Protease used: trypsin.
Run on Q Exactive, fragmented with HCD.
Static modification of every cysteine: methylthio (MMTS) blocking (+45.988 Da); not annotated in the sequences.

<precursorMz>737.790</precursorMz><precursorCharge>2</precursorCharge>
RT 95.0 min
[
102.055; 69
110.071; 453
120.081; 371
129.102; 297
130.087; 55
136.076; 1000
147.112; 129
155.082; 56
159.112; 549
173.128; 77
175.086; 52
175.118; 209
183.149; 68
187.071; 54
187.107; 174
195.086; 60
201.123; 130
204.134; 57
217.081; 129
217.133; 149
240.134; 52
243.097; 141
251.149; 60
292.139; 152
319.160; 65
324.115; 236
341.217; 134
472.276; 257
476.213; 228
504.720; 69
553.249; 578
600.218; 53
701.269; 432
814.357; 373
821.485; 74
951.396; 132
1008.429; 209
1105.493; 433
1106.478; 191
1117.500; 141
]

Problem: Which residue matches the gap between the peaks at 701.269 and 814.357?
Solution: The peaks are 113.088 apart, matching leucine or isoleucine (L/I) with residue mass 113.084.

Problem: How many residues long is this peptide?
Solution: Peptide length = 12 residues.

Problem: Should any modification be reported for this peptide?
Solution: None.

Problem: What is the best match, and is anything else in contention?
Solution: CGYPGHLTFECR (confidence 99%)

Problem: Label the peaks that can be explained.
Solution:
mz,ion
102.055,imm(E)
110.071,imm(H)
120.081,imm(F)
136.076,imm(Y)
155.082,PG internal
175.118,y1
195.086,GH internal
251.149,HL internal
292.139,PGH internal
324.115,y2
476.213,y7++
504.720,y8++
553.249,y9++
600.218,y4
701.269,y5
814.357,y6
1008.429,y8
1105.493,y9

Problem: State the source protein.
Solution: Protein SREK1IP1 (SREK1IP1, Q8N9Q2), residues 18 to 29.

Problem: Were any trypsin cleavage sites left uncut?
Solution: No missed cleavages.